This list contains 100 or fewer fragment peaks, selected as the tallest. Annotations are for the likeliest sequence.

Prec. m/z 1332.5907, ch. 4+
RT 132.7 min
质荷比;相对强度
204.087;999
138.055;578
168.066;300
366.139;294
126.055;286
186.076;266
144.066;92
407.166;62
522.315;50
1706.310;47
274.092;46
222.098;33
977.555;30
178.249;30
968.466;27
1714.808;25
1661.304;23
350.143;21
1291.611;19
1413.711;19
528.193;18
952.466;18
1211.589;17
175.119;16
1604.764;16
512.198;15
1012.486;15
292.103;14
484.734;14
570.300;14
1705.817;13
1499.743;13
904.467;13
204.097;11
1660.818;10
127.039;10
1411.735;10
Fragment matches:
* 175.119 = y1
* 522.315 = y4
* 977.555 = y8
* 1413.711 = y12
* 1211.589 = y21++
* 1291.611 = y22++
* 138.055 = ox HexNAc fragment
* 144.066 = ox HexNAc fragment
* 168.066 = ox HexNAc-2H2O
* 186.076 = ox HexNAc-H2O
* 204.087 = ox HexNAc
* 366.139 = ox HexHexNAc
* 512.198 = ox HexHexNAcFuc
* 528.193 = ox Hex2HexNAc
* 1604.764 = Y0++
* 1706.310 = Y1++
Assignment: INGTQIC[Carbamidomethyl]PNDLVAFHDFSSDLENVPHLR, glycosylated (about 2118 Da of glycan, composition uncertain), taking the precursor as the M+1 isotope peak
P(correct): 90%

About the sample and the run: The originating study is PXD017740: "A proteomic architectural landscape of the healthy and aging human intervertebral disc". The sample comes from Homo sapiens. Enzyme used for proteolysis: trypsin. Fragmentation: HCD; instrument: Orbitrap Fusion Lumos.